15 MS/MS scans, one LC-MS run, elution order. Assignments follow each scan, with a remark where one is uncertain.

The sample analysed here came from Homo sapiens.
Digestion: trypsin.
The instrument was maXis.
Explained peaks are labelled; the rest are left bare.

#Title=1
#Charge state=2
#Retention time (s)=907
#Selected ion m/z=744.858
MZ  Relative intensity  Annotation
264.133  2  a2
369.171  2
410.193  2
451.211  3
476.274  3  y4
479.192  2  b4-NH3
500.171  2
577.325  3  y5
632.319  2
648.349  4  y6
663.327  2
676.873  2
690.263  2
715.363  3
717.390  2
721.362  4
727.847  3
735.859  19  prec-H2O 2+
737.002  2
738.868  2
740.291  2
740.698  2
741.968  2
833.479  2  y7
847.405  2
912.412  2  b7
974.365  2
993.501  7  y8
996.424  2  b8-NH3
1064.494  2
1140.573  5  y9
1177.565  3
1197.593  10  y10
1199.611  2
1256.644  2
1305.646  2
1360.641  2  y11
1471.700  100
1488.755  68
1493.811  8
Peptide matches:
- QYGFC(cam)K(cam)ATLSEK, strong, 90%
Modified residues: carbamidomethylation on C5 and carbamidomethylation on K6
Calculated mass: 1487.7079 Da
Matched intensity: 21%
Protein match: Alpha-2-HS-glycoprotein (AHSG, P02765)
Protein positions: 226-237
Taxon: Homo sapiens
Precursor neutral mass: 1487.701 Da
Residues whose order the peaks leave open: L9-K12

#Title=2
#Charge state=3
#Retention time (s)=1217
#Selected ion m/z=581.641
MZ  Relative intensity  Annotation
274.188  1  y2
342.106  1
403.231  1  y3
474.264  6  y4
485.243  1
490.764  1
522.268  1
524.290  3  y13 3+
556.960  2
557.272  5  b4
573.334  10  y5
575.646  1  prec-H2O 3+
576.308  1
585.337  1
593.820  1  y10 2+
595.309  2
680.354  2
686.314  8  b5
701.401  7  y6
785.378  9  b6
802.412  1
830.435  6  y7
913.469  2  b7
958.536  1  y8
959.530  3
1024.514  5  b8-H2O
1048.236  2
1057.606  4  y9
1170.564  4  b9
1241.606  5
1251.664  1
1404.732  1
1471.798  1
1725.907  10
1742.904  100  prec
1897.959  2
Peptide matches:
- (cam)-DRLDEVKEQVAEVR, weak, 50%
- DRLD(cam)EVKEQVAEVR, very weak, 10%
- D(cam)RLDEVKEQVAEVR, very weak, 10%
- something unlisted, very weak, 30%
The doubt is over which residue is modified.
Precursor neutral mass: 1741.901 Da

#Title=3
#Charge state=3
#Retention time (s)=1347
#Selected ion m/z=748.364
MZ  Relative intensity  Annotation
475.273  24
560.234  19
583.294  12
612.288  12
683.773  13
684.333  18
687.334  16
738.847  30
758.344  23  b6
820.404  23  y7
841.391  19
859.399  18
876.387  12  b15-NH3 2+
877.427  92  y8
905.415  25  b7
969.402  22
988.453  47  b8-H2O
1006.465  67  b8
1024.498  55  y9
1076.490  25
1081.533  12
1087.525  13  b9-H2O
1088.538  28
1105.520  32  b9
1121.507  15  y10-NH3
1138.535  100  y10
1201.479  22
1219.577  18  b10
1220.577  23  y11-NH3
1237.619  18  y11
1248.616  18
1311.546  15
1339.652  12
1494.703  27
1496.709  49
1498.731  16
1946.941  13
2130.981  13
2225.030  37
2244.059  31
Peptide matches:
- LYH(cam)SEAFTVNFGDTEEAKK, very weak, 25%
- LYHSE(cam)AFTVNFGDTEEAKK, very weak, 10%
- (cam)-LYHSEAFTVNFGDTEEAKK, very weak, 5%
- something unlisted, weak, 60%
The doubt is over which residue is modified.
Precursor neutral mass: 2242.070 Da

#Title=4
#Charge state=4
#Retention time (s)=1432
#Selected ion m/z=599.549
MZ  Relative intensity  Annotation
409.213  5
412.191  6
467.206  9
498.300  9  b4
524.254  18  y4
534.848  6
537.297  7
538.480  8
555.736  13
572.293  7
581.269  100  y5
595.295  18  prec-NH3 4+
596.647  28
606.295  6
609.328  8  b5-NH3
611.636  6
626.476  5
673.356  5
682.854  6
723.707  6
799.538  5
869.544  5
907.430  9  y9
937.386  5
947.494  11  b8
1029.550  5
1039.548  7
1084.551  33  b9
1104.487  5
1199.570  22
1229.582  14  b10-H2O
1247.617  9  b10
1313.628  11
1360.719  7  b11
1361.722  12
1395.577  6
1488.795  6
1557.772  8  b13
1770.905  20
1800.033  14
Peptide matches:
- RLIDQYGTHYLQS(-h2o)GSLGGEYR, very weak, 20%
- RLIDQYGTHYLQSGS(-h2o)LGGEYR, very weak, 15%
- something unlisted, moderate, 65%
The doubt is over which residue is modified.
Precursor neutral mass: 2394.167 Da

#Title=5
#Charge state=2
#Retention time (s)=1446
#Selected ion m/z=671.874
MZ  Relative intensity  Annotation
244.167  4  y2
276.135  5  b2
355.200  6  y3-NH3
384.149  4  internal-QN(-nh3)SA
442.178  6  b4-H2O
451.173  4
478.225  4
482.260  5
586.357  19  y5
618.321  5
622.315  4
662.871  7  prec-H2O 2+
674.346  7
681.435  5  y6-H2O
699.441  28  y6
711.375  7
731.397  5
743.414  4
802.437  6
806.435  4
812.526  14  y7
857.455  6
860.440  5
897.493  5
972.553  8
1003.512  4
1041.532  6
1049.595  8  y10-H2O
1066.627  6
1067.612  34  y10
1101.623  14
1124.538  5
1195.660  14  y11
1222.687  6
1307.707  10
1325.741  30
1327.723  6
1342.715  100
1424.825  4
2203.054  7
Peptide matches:
- FQN(-nh3)SAILTIQPK, moderate, 75%
- something unlisted, very weak, 25%
Precursor neutral mass: 1341.733 Da

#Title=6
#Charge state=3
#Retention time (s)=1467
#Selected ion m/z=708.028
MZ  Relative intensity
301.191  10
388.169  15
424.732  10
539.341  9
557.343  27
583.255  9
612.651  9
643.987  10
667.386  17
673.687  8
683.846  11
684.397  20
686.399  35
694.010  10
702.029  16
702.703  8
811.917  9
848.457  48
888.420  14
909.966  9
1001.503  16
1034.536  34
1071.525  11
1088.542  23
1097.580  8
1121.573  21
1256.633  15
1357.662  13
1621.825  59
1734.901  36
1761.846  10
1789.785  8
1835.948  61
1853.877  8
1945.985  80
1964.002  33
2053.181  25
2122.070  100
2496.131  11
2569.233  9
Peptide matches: no peptide assigned
Precursor neutral mass: 2121.062 Da

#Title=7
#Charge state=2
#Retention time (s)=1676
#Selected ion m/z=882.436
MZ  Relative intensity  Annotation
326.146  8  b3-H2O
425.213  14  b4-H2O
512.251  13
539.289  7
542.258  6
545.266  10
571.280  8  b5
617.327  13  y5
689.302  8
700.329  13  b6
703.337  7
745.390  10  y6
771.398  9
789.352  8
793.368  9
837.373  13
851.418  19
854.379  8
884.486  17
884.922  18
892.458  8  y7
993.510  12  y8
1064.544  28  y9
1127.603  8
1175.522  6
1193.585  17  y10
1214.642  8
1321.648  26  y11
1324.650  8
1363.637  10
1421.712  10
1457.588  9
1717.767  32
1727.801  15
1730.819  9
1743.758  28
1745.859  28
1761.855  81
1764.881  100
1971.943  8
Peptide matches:
- (cam)-ANTVQEATFQMELPK, moderate, 70%
- something unlisted, very weak, 30%
Precursor neutral mass: 1762.857 Da

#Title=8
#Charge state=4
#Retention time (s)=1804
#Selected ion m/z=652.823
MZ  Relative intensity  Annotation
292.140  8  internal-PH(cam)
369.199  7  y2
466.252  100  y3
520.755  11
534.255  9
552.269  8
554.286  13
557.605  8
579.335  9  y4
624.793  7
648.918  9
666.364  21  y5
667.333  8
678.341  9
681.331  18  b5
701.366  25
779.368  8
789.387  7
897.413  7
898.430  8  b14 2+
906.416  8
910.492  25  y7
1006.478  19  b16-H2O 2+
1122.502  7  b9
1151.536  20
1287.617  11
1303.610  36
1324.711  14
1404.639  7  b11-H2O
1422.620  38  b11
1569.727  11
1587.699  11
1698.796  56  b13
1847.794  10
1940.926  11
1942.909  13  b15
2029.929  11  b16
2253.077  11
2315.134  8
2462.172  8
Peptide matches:
- FFTREPQDTYHYLPFSLPH(cam)R, weak, 40%
- something unlisted, weak, 60%
Precursor neutral mass: 2607.263 Da

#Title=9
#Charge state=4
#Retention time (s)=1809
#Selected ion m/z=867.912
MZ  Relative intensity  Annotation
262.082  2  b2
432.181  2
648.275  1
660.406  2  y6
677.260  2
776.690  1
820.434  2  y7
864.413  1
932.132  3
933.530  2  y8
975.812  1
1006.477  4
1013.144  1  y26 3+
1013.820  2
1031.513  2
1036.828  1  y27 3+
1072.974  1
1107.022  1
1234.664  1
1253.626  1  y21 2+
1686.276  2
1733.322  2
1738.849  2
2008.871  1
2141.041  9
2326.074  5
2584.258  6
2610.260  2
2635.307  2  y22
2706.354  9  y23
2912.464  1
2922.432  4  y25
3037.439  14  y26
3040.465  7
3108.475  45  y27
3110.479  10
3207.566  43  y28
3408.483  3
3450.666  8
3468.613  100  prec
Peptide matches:
- TC(cam)VADESAENC(cam)DKSLH(cam)TLFGDKLC(cam)TVATLR, very weak, 10%
- TC(cam)VADESAENC(cam)DKSLHTLFGDK(cam)LC(cam)TVATLR, very weak, 10%
- TC(cam)VADESAENC(cam)DK(cam)SLHTLFGDKLC(cam)TVATLR, very weak, 10%
- something unlisted, moderate, 70%
The doubt is over which residue is modified.
Precursor neutral mass: 3467.619 Da

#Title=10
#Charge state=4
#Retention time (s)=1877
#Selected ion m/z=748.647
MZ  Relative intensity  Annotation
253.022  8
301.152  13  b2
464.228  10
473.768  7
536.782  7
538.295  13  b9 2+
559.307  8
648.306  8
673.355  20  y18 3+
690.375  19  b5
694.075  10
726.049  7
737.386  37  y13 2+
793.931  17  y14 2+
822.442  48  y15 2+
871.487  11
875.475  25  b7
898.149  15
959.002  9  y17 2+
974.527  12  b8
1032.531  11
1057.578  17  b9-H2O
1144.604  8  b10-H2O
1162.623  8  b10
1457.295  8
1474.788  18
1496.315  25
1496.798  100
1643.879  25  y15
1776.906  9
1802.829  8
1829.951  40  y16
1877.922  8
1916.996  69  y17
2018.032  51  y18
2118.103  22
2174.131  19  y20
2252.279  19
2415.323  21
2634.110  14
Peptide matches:
- (cam)-DKYILQGVTSWGLGC(cam)ARPNKPGVYVR, very weak, 20%
- DK(cam)YILQGVTSWGLGC(cam)ARPNKPGVYVR, very weak, 15%
- D(cam)KYILQGVTSWGLGC(cam)ARPNKPGVYVR, very weak, 5%
- something unlisted, weak, 60%
The doubt is over which residue is modified.
Precursor neutral mass: 2990.559 Da

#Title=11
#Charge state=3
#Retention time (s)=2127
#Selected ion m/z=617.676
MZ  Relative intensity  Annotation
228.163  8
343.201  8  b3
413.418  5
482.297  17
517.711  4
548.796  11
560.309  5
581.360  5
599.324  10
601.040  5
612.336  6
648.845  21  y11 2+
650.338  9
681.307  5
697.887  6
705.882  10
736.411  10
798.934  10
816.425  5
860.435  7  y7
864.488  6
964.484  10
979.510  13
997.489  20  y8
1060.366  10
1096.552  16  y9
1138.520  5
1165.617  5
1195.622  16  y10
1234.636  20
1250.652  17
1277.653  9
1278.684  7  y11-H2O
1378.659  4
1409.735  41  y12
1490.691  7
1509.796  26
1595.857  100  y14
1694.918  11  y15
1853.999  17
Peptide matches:
- (cam)-VVSVLTVVHQDWLNGK, strong, 85%
- something unlisted, very weak, 15%
Modified residues: carbamidomethylation on the N-terminus
Calculated mass: 1850.0050 Da
Matched intensity: 47%
Protein match: Immunoglobulin heavy constant gamma 2 (IGHG2, P01859)
Protein positions: 181-196
Taxon: Homo sapiens
Precursor neutral mass: 1850.006 Da
Residues whose order the peaks leave open: Q10-K16

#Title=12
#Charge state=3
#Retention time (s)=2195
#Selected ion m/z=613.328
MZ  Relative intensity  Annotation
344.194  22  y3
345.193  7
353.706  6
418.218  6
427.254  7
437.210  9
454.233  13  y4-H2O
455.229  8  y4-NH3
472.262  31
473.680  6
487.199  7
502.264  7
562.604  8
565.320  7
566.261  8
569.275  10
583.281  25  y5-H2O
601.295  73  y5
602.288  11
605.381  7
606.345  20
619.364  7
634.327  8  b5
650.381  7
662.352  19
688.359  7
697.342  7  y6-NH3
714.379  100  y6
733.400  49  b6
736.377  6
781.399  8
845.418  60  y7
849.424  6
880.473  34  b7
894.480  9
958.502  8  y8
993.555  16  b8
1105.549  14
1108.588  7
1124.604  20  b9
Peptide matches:
- FNKPFVFLMIEQNT(-h2o)K, strong, 85%
- something unlisted, very weak, 15%
Modified residues: dehydration on T14
Calculated mass: 1836.9597 Da
Matched intensity: 64%
Protein match: Alpha-1-antitrypsin (SERPINA1, P01009)
Protein positions: 390-404
Taxon: Homo sapiens
Precursor neutral mass: 1836.962 Da
Residues whose order the peaks leave open: F1-F5, E11-Q12, N13-K15

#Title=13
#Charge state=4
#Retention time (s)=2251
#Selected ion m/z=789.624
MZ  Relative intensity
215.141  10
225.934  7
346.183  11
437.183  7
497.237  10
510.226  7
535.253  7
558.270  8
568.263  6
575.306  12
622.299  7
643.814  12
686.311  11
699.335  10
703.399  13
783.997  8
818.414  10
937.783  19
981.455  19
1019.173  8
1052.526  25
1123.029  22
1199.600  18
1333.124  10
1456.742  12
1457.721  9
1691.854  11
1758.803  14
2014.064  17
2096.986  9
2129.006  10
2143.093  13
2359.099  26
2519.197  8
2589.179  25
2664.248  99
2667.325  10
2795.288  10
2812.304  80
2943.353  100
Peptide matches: unknown
Precursor neutral mass: 3154.467 Da

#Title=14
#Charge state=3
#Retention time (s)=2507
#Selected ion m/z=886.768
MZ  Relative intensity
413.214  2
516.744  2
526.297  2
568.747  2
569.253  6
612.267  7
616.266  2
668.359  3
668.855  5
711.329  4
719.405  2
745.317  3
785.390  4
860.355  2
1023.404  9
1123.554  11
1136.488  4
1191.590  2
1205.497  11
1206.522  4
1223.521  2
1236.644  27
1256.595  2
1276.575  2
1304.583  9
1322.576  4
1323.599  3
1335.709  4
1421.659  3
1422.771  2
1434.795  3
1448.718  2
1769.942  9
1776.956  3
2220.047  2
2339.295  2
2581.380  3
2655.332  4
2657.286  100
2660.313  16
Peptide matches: unidentified
Precursor neutral mass: 2657.282 Da

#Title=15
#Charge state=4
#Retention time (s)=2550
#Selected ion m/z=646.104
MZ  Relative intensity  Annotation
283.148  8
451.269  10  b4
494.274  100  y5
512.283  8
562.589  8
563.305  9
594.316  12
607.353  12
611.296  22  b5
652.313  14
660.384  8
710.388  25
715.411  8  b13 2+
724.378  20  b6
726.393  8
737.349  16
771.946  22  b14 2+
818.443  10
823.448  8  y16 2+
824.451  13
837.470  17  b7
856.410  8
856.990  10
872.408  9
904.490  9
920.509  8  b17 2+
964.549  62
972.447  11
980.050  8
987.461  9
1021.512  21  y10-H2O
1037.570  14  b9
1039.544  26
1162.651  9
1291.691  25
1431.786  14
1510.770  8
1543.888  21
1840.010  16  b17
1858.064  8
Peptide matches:
- LLSHC(cam)LLVTLAAHLPAEFTPAVHA, strong, 90%
Modified residues: carbamidomethylation on C5
Calculated mass: 2580.3886 Da
Matched intensity: 41%
Protein match: Hemoglobin subunit alpha (HBA1, P69905)
Protein positions: 101-124
Taxon: Homo sapiens
Precursor neutral mass: 2580.387 Da
Peptide ends: one end was not made by the enzyme
Residues whose order the peaks leave open: L1-H4, L10-H13, P15-E17, F18-T19, P20-A24